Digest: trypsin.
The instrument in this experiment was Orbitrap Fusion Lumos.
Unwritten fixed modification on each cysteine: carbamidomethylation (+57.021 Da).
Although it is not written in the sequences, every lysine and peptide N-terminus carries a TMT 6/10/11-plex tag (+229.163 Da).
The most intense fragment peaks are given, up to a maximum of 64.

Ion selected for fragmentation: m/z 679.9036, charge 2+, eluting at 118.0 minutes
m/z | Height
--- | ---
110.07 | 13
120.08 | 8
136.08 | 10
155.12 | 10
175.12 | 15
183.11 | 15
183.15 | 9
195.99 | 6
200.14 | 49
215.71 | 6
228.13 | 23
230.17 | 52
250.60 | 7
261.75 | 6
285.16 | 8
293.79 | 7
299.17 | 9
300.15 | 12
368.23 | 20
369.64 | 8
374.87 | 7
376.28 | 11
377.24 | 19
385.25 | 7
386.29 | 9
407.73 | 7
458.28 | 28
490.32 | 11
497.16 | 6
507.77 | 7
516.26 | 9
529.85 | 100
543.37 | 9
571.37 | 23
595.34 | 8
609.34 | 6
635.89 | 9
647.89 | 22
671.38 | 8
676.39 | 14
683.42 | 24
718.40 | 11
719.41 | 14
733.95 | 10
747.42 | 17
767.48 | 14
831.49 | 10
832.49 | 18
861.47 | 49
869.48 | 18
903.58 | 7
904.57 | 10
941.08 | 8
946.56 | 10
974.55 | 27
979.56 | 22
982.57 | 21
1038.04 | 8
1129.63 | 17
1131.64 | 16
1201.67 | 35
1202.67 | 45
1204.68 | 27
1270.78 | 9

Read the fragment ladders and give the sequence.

The precursor is at m/z 679.9036, its charge is 2+, and its neutral mass is 1357.793 Da.

Series: y; read from: C-terminus; start: water plus a proton (19.018):
y1 175.12: +156.10 = R
y3 385.25: +210.13 = maybe L/I + P; order not shown
y 683.42: +298.17 = an unread stretch
y 869.48: +186.06 = maybe W, or A + D, or E + G; order not shown
y 982.57: +113.09 = L/I
Delta (MH+ - last y): 376.23 = F with the terminal +229.16

b series, read from the N-terminus, starting from a proton (1.007):
b1 377.24: +376.23 = F with the terminal +229.16
b2 490.32: +113.08 = L/I
b 676.39: +186.07 = maybe W, or A + D, or E + G; order not shown
b 747.42: +71.03 = A
b 861.47: +114.05 = N
b 974.55: +113.08 = L/I
From the last b ion to the whole peptide (MH+, less water): 366.24 = an unread stretch

So far the sequence reads FL[186.07 Da]ANL[210.13 Da]R, with masses in place of the unread parts. Leu and Ile weigh the same, so both are written L.

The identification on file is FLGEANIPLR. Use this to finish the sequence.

GE weighs 186.064, for the gap of 186.07.
PL weighs 210.137, for the gap of 210.13.
Calculated mass 1357.792 Da; observed 1357.793 Da.

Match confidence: confident
Fragment assignments:
  120.08 imm. F
  175.12 y1
  230.17 cleaved tag
  299.17 ANI internal
  300.15 LGE internal
  368.23 y3-NH3
  377.24 b1
  385.25 y3
  490.32 b2
  676.39 b4
  683.42 y6
  747.42 b5
  861.47 b6
  869.48 y8
  974.55 b7
  982.57 y9